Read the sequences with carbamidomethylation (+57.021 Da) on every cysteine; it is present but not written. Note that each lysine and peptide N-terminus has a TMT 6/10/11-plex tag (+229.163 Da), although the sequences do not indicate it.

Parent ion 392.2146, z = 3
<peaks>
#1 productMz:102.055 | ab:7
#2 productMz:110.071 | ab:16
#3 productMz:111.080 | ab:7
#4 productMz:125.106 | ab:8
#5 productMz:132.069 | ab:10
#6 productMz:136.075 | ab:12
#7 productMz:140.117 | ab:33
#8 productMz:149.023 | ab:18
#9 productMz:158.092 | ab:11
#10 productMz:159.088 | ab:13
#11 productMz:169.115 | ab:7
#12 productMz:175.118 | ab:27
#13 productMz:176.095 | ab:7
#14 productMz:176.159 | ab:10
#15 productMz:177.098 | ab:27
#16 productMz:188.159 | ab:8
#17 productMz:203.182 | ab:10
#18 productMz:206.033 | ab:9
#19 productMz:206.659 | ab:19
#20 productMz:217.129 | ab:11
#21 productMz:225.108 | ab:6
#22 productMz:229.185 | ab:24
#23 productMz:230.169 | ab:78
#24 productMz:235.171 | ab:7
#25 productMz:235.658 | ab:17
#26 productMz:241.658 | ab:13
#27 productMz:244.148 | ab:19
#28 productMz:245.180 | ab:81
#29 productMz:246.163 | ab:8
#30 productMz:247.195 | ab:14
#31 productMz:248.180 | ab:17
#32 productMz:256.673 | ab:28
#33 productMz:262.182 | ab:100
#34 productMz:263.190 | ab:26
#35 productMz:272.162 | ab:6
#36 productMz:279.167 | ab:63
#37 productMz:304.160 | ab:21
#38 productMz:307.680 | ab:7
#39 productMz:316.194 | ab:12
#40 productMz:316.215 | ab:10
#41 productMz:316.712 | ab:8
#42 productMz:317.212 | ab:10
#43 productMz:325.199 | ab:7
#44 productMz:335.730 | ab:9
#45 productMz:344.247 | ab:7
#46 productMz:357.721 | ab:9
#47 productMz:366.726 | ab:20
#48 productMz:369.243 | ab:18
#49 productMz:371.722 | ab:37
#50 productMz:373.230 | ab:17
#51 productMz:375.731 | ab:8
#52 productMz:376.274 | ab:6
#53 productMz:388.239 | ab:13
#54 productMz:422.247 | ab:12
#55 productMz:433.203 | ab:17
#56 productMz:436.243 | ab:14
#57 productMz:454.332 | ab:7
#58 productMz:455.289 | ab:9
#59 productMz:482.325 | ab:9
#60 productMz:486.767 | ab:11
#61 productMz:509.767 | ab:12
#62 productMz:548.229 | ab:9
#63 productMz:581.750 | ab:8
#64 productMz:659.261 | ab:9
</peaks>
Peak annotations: tag ion = 230.17, b4++ = 371.72, y1 = 175.12, y2 = 304.16, y3 = 433.20, b5++ = 436.24, y1-NH3 = 158.09, y5-NH3 = 659.26, b2-NH3 = 482.33, y4 = 548.23, imm. E = 102.06
Peptide: RLQDEER
Confidence in the match: highly likely, 90%
Could also be: none in contention
Formula: C45[13C]4H84N15[15N]O17
Calculated mass: 1173.6305 Da
Precursor error: -7.2 ppm
Share of listed intensity explained: 21%
Protein: Protein PRRC2C (Prrc2c, Q3TLH4)
Order not fixed by the main ion series: R1-Q3

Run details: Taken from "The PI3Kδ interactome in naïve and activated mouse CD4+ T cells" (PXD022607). Species sampled: Mus musculus. The sample: material: CD4+ T cell blasts; extract: streptavidin affinity purification; mixed: p110δ-AviTag vs control pull-down, unstimulated vs TCR-stimulated. Proteins were proteolysed with trypsin. Recorded with HCD fragmentation (instrument: Q Exactive Plus).